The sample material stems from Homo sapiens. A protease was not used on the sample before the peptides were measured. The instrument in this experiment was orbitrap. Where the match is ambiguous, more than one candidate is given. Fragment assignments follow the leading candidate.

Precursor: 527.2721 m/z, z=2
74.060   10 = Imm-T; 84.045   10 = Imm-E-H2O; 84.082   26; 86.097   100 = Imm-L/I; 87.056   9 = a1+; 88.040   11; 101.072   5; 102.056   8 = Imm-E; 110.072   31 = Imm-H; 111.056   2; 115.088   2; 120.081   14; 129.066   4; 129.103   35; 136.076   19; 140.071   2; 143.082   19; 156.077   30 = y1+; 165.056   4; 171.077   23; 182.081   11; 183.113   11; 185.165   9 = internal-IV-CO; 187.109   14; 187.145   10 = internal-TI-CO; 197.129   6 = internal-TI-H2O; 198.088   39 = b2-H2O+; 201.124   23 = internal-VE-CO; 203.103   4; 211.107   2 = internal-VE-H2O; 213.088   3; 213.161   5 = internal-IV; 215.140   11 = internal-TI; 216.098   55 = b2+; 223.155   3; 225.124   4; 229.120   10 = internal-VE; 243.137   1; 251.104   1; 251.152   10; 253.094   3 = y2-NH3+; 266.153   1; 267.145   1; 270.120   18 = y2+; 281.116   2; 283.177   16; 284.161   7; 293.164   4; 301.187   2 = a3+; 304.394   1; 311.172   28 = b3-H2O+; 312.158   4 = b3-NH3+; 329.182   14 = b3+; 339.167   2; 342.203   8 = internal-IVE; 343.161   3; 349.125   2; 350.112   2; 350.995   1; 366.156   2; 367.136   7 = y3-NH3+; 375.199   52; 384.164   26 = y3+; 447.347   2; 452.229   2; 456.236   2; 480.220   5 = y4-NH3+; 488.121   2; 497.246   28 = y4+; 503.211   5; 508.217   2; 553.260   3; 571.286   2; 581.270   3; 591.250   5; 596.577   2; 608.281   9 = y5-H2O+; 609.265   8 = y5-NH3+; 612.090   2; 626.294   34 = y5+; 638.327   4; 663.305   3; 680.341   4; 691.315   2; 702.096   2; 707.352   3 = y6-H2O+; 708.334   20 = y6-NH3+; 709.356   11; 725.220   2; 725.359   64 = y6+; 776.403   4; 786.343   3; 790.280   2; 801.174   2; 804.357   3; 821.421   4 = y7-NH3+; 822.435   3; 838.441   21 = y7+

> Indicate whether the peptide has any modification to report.
No modifications to list.

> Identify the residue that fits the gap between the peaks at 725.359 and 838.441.
For a gap of 113.082, the match is leucine or isoleucine (L/I), with residue mass 113.084.

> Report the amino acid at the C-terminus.
Residue: histidine (H).

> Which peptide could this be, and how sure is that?
- NTIVEINNH 99%